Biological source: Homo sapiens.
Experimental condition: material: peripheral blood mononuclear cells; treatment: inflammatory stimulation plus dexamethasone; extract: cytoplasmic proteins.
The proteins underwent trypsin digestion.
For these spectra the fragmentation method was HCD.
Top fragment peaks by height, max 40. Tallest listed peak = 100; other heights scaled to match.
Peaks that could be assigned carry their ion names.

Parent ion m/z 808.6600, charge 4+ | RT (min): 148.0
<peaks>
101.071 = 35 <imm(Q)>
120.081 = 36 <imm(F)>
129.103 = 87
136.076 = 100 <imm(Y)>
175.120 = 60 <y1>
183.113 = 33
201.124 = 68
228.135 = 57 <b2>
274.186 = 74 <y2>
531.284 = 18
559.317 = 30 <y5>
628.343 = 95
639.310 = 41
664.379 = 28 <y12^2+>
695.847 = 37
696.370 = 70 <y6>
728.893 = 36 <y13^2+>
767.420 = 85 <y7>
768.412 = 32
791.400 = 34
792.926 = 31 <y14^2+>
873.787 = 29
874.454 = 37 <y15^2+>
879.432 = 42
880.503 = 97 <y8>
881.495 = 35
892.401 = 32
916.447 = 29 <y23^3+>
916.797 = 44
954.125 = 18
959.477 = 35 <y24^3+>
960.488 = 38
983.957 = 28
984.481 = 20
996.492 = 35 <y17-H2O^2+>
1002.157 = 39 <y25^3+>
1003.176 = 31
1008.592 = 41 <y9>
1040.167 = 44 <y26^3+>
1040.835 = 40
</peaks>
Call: INQEEQRPVQMMYQEATFKLAHVGEVR (99%)
Modifications: none; Calculated mass: 3230.5965 Da; Intensity explained: 55%; Bonds covered: 15 of 26; From protein: Serpin B9 (SERPINB9, P50453); Organism: Homo sapiens